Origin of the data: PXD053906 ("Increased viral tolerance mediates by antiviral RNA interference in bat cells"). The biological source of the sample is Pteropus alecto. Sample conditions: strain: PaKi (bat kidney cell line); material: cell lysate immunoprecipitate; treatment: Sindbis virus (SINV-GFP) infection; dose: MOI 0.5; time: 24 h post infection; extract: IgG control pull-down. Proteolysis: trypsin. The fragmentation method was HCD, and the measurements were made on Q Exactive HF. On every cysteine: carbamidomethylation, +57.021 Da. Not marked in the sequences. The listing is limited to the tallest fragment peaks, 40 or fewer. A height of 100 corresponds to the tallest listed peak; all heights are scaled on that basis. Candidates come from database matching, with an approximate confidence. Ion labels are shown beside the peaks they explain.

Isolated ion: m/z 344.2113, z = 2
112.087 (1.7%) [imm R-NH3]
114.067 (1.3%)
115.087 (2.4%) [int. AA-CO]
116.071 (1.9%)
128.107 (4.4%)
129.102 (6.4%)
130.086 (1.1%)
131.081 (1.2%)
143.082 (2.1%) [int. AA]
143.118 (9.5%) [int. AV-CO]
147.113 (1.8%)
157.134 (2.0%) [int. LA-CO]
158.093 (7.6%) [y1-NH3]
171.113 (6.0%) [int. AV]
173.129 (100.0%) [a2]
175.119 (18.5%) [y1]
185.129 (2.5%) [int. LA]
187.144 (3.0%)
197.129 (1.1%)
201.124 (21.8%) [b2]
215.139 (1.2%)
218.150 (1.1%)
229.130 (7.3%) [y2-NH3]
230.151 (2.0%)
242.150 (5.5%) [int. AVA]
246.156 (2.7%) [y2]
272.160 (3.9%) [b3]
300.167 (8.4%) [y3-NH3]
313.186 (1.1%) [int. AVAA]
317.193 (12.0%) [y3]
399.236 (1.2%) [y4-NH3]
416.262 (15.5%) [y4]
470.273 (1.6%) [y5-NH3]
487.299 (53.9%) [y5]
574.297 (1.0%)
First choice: SLAVAAR [high, 95%]
Formula: C29H54N10O9
Precursor error: +0.8 ppm
Share of listed intensity explained: 91%
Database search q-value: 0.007
Source protein: Myosin-9 (PAL_GLEAN10015410, L5KG11)
Position in protein: 1627-1633
Species: Pteropus alecto